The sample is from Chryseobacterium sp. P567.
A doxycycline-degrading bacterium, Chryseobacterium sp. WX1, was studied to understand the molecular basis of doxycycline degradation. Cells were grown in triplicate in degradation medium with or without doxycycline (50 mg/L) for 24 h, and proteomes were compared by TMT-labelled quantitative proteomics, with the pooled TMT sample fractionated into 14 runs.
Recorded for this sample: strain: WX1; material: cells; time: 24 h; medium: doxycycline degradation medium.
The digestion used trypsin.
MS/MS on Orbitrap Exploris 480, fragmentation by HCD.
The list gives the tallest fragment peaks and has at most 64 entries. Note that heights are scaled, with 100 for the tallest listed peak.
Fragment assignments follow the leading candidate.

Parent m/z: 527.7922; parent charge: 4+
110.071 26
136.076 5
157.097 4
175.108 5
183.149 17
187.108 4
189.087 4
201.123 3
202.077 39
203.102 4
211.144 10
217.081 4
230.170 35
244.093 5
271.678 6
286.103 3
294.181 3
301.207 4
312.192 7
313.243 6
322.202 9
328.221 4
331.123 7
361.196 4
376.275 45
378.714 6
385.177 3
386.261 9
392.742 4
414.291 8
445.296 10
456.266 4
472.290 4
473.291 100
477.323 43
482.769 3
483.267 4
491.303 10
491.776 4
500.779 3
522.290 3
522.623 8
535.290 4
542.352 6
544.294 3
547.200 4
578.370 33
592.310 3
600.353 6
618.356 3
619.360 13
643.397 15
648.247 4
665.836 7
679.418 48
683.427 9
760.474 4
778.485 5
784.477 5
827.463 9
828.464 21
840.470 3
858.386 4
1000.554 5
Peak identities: 376.275 y1 +K(+229.16); 477.323 y2 +T; 578.370 y3 +T; 679.418 y4 +T; 778.485 y5 +V; 473.291 b2 +DK(+229.16); 683.427 b4 +PL; 784.477 b5 +T; 392.742 b5++; 1000.554 b7 +SE; 500.779 b7++; 544.294 b8++ +S; 665.836 b10++ +NE; 760.474 y5-H2O; 456.266 b2-NH3; 491.776 b7-H2O++; 535.290 b8-H2O++; 592.310 b9-H2O++; 445.296 a2; 542.352 a3; 175.108 internal-TT-CO; 183.149 internal-PL-CO; 189.087 internal-TS; 201.123 internal-VT; 203.102 internal-TT; 211.144 internal-PL; 217.081 internal-SE; 244.093 internal-NE; 294.181 internal-PLT-H2O; 312.192 internal-PLT; 331.123 internal-ESN; 230.170 whole tag
Suggested sequence: DK(+229.16)PLTSESNEVTTTK(+229.16) (secure)
Precursor error: -0.8 ppm
Explained intensity: 64%
Backbone bonds with an ion: 10 of 14
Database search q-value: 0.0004
Observed mass: 2107.140 Da
Order not shown by the fragments: D1-K2, P3-L4, S6-E7, N9-E10